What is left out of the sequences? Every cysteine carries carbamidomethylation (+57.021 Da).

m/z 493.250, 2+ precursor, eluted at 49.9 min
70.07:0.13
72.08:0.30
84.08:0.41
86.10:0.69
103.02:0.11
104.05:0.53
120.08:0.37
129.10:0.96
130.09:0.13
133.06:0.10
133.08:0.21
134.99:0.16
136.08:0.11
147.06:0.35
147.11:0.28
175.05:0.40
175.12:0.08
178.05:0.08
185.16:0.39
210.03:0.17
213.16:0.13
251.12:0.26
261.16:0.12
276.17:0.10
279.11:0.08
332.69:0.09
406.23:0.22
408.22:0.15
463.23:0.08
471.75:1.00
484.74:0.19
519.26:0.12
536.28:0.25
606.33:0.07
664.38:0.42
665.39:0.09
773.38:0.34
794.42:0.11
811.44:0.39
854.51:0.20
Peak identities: 147.11 (y1 +K), 261.16 (y2 +N), 408.22 (y3 +F), 536.28 (y4 +Q), 664.38 (y5 +K), 332.69 (y5^2), 811.44 (y6 +F), 406.23 (y6^2), 175.05 (b1 +[Carbamyl]-M), 129.10 (y1-H2O), 130.09 (y1-NH3), 519.26 (y4-NH3), 794.42 (y6-NH3), 147.06 (a1), 484.74 (parent-NH3^2), 84.08 (K-NH3 immonium), 104.05 (M immonium), 120.08 (F immonium)
Interpretation: [Carbamyl]-MFKQFNK, 0.90
Monoisotopic mass: 984.4851 Da; Backbone bonds with an ion: 6 of 6; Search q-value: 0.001; From protein: Transcription intermediary factor 1-beta (TRIM28, Q13263); Protein positions: 768-774; Species: Homo sapiens

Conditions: Species sampled: Homo sapiens. The sample: strain: HEK293T; material: cells; genotype: FLAG-KAP1 overexpression. Proteins were digested with trypsin. Fragmentation by HCD; spectra measured on Q Exactive.